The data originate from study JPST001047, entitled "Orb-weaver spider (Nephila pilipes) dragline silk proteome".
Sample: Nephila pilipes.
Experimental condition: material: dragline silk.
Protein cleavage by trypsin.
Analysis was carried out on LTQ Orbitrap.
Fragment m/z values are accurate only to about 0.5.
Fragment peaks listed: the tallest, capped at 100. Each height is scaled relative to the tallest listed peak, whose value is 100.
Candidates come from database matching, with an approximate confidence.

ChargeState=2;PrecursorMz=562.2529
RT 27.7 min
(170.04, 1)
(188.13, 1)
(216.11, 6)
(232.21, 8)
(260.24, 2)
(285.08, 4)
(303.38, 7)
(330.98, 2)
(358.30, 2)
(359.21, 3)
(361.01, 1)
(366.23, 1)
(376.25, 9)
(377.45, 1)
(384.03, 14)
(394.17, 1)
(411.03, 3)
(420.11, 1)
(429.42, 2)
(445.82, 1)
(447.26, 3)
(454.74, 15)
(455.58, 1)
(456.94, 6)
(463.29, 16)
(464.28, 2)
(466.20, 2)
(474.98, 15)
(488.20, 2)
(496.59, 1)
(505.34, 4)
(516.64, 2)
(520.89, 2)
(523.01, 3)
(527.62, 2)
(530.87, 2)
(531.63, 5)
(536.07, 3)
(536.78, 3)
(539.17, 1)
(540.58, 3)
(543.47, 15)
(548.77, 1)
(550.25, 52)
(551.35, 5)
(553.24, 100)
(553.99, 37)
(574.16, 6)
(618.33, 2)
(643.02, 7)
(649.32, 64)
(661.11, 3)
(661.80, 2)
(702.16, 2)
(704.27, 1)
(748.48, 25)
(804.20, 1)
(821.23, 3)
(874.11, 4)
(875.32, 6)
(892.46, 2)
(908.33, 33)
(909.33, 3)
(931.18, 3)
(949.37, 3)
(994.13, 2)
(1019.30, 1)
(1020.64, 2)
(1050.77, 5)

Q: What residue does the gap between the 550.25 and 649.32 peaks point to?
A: That is a gap of 99.07, so it matches valine (V) (residue mass 99.07).

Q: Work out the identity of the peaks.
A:
mz,ion
216.11,b2
232.21,y2
303.38,y3
358.30,b3-18
359.21,b3-17
376.25,b3
447.26,a4
454.74,y8^2+
463.29,y4
464.28,y4 13C
474.98,b4
505.34,y9^2+
550.25,y5
551.35,y5 13C
553.24,precursor-18^2+
574.16,b5
649.32,y6
748.48,y7
821.23,b7
875.32,b8-17
892.46,b8
908.33,y8
909.33,y8 13C
949.37,b9

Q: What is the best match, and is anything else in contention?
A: NTC(cam)VVSC(cam)AGR, 99%

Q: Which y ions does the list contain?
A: y2, y3, y4, y5, y6, y7, y8 and y9.

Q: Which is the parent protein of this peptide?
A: Spider silk-constituting element SpiCE-NMa2A2 (SpiCE-NMa2A2, A0A8X6UUN6), residues 64 to 73.